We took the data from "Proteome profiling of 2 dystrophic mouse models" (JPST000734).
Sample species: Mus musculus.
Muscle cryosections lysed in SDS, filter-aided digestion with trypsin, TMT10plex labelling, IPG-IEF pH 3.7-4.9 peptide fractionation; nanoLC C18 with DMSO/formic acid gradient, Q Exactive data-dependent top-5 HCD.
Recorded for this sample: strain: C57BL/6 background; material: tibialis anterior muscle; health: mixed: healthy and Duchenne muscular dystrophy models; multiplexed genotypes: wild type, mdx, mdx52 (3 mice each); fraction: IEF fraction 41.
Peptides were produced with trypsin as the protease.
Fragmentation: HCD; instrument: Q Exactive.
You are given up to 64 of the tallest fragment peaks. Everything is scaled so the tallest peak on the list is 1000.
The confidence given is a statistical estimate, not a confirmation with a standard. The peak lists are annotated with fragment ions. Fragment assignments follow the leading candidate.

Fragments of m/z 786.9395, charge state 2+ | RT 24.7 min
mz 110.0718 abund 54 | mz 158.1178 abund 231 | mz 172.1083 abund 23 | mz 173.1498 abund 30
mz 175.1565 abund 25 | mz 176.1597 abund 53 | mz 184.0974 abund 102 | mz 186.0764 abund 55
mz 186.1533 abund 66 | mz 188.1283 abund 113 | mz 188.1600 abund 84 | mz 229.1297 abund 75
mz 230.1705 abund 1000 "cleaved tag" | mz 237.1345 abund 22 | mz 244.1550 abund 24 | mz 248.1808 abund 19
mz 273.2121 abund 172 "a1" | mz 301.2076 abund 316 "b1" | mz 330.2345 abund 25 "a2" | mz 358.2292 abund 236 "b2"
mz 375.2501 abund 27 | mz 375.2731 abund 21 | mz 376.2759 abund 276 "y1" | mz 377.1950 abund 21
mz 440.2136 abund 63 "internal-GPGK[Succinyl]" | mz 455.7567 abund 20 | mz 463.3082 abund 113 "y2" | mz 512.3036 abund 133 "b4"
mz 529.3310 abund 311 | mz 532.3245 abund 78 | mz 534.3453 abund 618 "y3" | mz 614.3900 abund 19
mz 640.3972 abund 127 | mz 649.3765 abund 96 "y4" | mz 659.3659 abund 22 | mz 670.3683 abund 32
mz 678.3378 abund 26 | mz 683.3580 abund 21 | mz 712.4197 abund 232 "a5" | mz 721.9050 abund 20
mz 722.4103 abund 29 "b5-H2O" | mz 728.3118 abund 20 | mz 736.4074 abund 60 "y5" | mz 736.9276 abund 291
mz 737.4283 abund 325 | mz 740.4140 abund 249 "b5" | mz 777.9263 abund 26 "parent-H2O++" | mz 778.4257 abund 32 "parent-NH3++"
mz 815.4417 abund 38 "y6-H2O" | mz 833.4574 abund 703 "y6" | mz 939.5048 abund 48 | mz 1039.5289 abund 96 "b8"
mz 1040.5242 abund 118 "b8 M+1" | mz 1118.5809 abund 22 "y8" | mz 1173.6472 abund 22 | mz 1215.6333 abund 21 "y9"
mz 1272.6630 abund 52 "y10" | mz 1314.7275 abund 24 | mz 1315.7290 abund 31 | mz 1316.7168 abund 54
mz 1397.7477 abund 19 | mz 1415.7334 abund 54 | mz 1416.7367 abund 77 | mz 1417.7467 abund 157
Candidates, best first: {"[TMT6plex]-AGPGK[Succinyl]PSDASK[TMT6plex]": "very likely"}
Mods: a TMT 6/10/11-plex tag on the N-terminus, succinylation on K5 and a TMT 6/10/11-plex tag on K11 | Formula: C62[13C]8H115N15[15N]2O23 | Calculated monoisotopic mass: 1571.8561 Da | Precursor error: +5.3 ppm | Protein's organism: Mus musculus | Measured neutral mass: 1571.864 Da